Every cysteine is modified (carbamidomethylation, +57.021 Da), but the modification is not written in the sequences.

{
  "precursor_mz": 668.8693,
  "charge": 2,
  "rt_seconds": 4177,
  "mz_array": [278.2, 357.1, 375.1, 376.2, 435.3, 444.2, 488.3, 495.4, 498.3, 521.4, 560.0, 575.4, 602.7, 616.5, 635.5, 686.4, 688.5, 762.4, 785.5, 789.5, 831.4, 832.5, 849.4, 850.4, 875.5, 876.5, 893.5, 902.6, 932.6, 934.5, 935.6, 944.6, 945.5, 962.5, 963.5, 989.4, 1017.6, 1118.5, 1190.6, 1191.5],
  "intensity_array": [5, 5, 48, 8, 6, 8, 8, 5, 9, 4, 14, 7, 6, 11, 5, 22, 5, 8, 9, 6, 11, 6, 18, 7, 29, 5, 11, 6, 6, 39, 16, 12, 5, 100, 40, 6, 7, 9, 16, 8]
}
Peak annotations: y2 +MK = 278.2, y3 +P = 375.1, y4 +L = 488.3, y5 +S = 575.4, y6 +L = 688.5, y7 +T = 789.5, y8 +I = 902.6, y9 +D = 1017.6, b3 +YRD = 435.3, b6 +ITL = 762.4, b7 +S = 849.4, b8 +L = 962.5, b10 +PM = 1190.6, y3-18 = 357.1, b7-18 = 831.4, b8-18 = 944.6, a8 = 934.5, y3 13C = 376.2, b7 13C = 850.4, b8 13C = 963.5, b10 13C = 1191.5
Best hit: YRDITLSLPMK - confident
Modifications: none
Chemical formula: C60H101N15O17S
Precursor error: +1.5 ppm
Backbone bonds with an ion: 9 of 10
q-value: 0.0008
Protein's organism: Mesomycoplasma hyopneumoniae
Neutral mass: 1335.724 Da

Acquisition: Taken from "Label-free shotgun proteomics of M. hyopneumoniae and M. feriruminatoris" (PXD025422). Species listed for the study: Mesomycoplasma hyopneumoniae 232 and Mycoplasma feriruminatoris. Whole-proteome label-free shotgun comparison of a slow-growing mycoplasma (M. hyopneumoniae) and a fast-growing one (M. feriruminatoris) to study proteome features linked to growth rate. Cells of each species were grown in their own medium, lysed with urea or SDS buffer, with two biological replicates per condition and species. Sample conditions: strain: 232; material: cells; medium: Hayflick medium without glucose with 0.5% sodium pyruvate; time: 48 h growth. Proteolysis: trypsin. The peptide ions were fragmented by CID; the mass spectrometer was LTQ Orbitrap Velos. Expect fragment mass errors of up to 0.5 m/z.